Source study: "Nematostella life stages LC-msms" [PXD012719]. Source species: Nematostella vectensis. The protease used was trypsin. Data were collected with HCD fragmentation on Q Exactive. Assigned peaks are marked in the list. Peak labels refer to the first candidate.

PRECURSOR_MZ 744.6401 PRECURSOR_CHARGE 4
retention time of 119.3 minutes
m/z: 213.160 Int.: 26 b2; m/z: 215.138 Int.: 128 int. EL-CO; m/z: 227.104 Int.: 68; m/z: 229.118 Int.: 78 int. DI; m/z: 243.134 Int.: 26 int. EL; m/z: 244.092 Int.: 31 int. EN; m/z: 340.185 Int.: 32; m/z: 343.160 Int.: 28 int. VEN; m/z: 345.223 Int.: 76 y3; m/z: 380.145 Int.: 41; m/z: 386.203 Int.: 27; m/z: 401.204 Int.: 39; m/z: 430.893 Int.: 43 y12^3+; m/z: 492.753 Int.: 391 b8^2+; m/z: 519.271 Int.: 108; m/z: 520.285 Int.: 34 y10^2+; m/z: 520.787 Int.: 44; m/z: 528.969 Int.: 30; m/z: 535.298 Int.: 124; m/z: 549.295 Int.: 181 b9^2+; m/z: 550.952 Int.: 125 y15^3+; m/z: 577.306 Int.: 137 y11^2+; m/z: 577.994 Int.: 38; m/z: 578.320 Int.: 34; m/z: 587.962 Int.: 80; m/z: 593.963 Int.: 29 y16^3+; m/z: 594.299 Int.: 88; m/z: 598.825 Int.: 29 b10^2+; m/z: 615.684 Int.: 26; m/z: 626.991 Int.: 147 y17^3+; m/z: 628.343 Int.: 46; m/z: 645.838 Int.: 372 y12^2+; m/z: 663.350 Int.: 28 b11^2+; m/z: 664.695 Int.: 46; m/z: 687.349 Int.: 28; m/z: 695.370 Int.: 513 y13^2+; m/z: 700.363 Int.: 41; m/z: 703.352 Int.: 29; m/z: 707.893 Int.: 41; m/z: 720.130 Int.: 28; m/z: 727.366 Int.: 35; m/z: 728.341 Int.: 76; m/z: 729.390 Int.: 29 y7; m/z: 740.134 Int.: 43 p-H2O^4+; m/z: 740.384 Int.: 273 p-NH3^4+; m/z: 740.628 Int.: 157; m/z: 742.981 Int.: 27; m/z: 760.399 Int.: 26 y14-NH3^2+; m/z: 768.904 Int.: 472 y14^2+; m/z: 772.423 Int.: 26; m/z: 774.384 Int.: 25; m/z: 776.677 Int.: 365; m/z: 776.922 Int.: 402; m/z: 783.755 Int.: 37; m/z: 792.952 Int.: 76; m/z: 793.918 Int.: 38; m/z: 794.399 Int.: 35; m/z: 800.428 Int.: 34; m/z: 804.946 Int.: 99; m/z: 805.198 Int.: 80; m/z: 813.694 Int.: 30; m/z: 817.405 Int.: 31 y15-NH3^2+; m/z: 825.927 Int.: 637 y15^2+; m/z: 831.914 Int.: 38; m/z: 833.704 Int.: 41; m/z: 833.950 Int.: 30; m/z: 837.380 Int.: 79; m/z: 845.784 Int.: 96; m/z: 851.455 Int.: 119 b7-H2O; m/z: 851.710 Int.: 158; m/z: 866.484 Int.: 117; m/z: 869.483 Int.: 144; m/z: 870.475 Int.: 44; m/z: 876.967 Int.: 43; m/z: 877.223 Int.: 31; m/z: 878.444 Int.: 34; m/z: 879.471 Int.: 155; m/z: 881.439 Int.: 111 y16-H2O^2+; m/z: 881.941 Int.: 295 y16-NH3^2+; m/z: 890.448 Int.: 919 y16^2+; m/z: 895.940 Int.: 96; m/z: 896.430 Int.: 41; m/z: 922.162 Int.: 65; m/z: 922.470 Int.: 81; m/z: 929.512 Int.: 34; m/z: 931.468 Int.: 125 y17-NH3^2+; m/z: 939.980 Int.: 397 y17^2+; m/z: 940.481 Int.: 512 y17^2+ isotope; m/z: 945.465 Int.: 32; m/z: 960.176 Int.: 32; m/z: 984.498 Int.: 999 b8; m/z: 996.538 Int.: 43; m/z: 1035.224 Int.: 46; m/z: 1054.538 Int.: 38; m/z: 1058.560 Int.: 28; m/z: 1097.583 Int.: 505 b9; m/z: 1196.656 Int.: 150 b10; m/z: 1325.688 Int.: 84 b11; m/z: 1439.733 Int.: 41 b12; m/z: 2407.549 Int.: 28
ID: VLREELEDIVENFVHNGPRPASEGIR
Estimated probability: 99%
Not ruled out: none
Modified residues: none | Chemical formula: C129H207N39O42 | Calculated mass: 2974.5261 Da | Precursor mass error: +1.7 ppm | Matched intensity: 66% | Cleavages seen: 12 of 25 | From protein: Class II aldolase/adducin N-terminal domain-containing protein (NEMVEDRAFT_v1g99928, A7S0I1) | Location: 23-48 | Taxon: Nematostella vectensis | Order not shown by the fragments: V1-L2, R3-D8, G17-R19, P20-E23, G24-R26